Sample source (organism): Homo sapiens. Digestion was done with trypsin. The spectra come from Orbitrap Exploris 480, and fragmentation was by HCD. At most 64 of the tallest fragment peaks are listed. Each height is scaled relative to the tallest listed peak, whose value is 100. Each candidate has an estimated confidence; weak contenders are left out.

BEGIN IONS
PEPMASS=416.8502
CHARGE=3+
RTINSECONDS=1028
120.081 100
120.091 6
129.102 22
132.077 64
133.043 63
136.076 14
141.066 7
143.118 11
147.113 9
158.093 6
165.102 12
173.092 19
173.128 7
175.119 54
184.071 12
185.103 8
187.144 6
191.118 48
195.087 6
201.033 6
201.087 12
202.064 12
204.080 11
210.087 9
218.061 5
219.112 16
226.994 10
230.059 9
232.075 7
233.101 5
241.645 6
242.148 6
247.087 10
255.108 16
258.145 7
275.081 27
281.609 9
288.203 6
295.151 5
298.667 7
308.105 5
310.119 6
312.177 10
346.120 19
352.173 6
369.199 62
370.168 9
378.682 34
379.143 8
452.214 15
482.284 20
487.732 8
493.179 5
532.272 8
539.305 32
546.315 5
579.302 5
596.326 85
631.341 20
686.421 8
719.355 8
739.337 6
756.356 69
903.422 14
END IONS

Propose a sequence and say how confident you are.
1) [+57.0215]-GC[+57.0215]AFC[+57.0215]GGLGHR: high

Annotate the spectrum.
mz,ion
120.08,imm(F)
596.33,y6
756.36,y7
133.04,imm(C(cam))
369.20,y3
175.12,y1
191.12,int(AF-CO)
378.68,y7++
539.31,y5
275.08,b2
482.28,y4
346.12,b3
219.11,int(AF)
452.21,y8++
903.42,y8
204.08,int(C[+57.0215]A-CO)
247.09,a2
312.18,y2
370.17,y7-NH3++
379.14,int(C[+57.0215]AF)
185.10,y3++
487.73,y9++
232.08,int(C[+57.0215]A)
298.67,y6++
158.09,y1-NH3
352.17,y3-NH3
241.65,y4++
739.34,y7-NH3
195.09,int(GH)
308.11,int(FC[+57.0215])
579.30,y6-NH3
218.06,int(C[+57.0215]G)
295.15,y2-NH3

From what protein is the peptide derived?
Probable ATP-dependent RNA helicase DDX41 (DDX41, Q9UJV9), residues 581 to 591.

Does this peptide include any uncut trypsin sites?
No missed cleavages.